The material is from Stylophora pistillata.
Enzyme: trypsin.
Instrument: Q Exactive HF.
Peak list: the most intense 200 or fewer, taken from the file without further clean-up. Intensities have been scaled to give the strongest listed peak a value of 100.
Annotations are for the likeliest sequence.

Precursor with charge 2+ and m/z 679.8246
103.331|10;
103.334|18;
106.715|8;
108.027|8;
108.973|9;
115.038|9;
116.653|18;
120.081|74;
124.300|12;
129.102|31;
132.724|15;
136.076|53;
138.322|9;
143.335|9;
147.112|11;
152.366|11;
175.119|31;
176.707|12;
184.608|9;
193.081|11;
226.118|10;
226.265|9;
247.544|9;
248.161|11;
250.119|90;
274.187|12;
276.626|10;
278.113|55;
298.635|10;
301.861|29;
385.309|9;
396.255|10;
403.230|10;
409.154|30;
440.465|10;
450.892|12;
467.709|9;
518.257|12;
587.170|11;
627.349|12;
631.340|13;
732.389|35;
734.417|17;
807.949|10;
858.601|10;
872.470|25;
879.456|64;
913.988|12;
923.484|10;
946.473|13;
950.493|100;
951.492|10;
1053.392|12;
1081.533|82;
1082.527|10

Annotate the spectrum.
* 175.119 = y1 +R
* 274.187 = y2 +V
* 403.230 = y3 +E
* 518.257 = y4 +D
* 631.340 = y5 +L
* 732.389 = y6 +T
* 879.456 = y7 +F
* 950.493 = y8 +A
* 1081.533 = y9 +M
* 278.113 = b2 +NY
* 409.154 = b3 +M
* 250.119 = a2
* 120.081 = Imm-F
* 136.076 = Imm-Y
* 951.492 = y8+i
* 1082.527 = y9+i

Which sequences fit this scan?
NYMAFTLDEVR, 99%

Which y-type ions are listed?
y1, y2, y3, y4, y5, y6, y7, y8 and y9.